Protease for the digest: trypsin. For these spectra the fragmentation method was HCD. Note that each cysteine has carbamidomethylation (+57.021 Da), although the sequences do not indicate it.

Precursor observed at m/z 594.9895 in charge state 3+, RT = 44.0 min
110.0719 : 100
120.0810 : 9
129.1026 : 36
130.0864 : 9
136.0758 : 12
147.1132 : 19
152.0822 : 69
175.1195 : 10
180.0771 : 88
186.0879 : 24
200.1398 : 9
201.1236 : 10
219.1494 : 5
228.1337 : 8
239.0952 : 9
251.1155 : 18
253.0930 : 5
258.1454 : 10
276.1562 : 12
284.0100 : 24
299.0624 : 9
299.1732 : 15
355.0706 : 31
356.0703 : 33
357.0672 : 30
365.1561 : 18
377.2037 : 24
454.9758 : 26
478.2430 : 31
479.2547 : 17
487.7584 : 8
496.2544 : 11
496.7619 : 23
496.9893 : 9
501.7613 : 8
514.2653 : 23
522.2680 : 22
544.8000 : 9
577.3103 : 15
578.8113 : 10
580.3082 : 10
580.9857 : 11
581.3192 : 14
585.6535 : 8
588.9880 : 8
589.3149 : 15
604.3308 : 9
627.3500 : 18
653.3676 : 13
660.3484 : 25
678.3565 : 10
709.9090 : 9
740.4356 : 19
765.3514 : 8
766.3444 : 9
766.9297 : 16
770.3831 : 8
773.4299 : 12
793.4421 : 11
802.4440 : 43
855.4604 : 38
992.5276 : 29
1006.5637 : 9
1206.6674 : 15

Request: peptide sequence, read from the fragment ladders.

The precursor's neutral mass is 1781.947 Da, given m/z 594.9895 and charge 3+.

y ions: C-terminus first, starting mass water plus a proton (19.018):
y1 147.1132: +128.0954 = K
y2 276.1562: +129.0430 = E
y3 377.2037: +101.0475 = T
y4 514.2653: +137.0616 = H
y5 627.3500: +113.0847 = L/I
y6 740.4356: +113.0856 = L/I
y7 855.4604: +115.0248 = D
y8 992.5276: +137.0672 = H
y10 1206.6674: +214.1398 = a mass that would fit L/I + T
Step from the final y ion to the whole peptide (MH+): 576.29 = a gap, left open

In the b series, reading runs from the N-terminus and begins at a proton (1.007):
b1 180.0771: +179.0698 = H with the terminal +42.01
b2 251.1155: +71.0384 = A
b3 365.1561: +114.0406 = N
b4 478.2430: +113.0869 = L/I
b5 577.3103: +99.0673 = V
b6 678.3565: +101.0462 = T

b 678.3565 plus y 992.5276 differs from the neutral mass plus two protons by 113.08 = L/I

The peptide matched here is [+42.0106]-HANIVTLHDIIHTEK; its mass is calculated as 1781.942 Da. These steps cannot tell L from I.

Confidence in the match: 0.99
Matched peaks: 110.0719 is immonium H | 180.0771 is b1 | 152.0822 is a1 | 802.4440 is y14++ | 855.4604 is y7 | 129.1026 is y1-H2O | 478.2430 is b4 | 992.5276 is y8 | 660.3484 is b6-H2O | 186.0879 is AN internal | 377.2037 is y3 | 496.7619 is y8++ | 514.2653 is y4 | 522.2680 is b9++ | 740.4356 is y6 | 147.1132 is y1 | 627.3500 is y5 | 365.1561 is b3 | 251.1155 is b2 | 766.9297 is y13++ | 577.3103 is b5 | 589.3149 is precursor-NH3+++ | 299.1732 is ANI internal | 1206.6674 is y10 | 653.3676 is y11++ | 773.4299 is b7-H2O | 276.1562 is y2 | 793.4421 is y14-H2O++ | 496.2544 is y4-H2O | 678.3565 is b6 | 578.8113 is b10++ | 201.1236 is VT internal | 258.1454 is y2-H2O | 130.0864 is y1-NH3 | 709.9090 is y12++ | 544.8000 is y9-NH3++ | 200.1398 is NI-CO internal | 228.1337 is NI internal | 487.7584 is y8-H2O++ | 588.9880 is precursor-H2O+++ | 253.0930 is HD internal